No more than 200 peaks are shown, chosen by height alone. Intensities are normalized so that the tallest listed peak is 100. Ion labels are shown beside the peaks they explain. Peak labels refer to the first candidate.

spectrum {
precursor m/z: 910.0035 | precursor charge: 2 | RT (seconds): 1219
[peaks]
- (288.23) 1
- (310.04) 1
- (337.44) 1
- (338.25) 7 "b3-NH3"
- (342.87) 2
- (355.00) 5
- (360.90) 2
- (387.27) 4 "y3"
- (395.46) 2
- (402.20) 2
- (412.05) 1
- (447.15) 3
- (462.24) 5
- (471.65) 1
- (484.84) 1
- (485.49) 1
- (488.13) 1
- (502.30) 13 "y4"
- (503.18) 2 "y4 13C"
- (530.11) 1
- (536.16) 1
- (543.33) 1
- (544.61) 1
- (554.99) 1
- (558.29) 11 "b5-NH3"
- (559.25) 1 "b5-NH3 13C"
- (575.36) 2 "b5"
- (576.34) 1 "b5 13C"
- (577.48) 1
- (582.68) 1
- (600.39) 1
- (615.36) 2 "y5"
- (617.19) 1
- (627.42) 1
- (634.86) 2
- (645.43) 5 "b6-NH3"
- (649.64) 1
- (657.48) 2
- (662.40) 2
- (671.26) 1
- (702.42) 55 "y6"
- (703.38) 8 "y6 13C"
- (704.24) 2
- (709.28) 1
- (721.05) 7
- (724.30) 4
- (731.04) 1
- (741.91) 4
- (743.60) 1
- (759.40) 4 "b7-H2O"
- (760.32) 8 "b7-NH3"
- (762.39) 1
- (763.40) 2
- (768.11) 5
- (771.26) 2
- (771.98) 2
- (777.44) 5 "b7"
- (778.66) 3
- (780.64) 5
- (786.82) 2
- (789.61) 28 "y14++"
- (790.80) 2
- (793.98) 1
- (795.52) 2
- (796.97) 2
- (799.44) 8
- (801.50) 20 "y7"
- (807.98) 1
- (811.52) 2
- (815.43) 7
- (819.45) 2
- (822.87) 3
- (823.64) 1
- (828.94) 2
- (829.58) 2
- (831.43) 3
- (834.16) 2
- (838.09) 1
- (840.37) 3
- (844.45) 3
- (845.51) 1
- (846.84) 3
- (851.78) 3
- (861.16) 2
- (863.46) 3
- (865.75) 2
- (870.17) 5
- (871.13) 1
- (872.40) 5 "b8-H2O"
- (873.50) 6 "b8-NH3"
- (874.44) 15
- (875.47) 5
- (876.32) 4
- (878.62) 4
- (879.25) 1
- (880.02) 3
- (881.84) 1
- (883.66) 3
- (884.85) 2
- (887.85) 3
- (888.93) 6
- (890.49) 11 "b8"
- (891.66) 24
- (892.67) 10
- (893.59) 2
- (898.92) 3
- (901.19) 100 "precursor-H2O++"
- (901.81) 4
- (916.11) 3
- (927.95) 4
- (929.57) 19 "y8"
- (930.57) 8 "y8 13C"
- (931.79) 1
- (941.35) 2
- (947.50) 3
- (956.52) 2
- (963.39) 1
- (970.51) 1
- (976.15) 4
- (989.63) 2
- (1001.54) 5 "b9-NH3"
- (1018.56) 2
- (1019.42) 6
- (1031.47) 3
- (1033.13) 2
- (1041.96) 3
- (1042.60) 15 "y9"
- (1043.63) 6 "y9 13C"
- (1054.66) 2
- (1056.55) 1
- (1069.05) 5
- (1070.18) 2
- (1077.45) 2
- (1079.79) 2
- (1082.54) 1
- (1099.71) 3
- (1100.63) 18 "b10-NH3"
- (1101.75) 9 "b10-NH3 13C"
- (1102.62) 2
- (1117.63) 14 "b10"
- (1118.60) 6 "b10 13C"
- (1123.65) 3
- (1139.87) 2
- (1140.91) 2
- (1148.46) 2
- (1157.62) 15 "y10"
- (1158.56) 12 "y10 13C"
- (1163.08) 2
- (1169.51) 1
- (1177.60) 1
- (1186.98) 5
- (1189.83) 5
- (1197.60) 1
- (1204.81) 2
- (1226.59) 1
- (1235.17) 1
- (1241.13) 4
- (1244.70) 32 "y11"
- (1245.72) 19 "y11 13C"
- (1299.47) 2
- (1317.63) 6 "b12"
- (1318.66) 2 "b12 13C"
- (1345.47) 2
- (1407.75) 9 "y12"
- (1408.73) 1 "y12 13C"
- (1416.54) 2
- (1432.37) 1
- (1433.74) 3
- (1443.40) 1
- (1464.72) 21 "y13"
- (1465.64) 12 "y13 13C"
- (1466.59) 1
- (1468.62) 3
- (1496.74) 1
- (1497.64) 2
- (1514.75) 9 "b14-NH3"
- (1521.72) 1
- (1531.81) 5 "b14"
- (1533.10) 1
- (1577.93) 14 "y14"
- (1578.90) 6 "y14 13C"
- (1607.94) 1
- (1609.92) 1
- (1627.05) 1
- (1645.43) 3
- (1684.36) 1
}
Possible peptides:
  QILGYSDIQVSLDVLR (prob. 0.99)
Mods: none
Molecular formula: C81H135N21O26
Precursor mass error: +2.1 ppm
Bonds covered: 13 of 15
Order taken from the database: Q1-I2, L15-R16

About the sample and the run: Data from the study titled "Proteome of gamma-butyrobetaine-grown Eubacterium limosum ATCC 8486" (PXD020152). Derived from Eubacterium limosum. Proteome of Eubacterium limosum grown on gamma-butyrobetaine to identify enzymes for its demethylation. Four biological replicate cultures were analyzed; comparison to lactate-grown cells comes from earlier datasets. Sample details: strain: ATCC 8486; genome: CP019962.1; material: cells; treatment: gamma-butyrobetaine as growth substrate; dose: 50 mM; medium: defined anaerobic low salt medium. For digestion, trypsin was used. Spectra from Orbitrap Fusion. Fragment masses are of low resolution, good to about 0.5 m/z.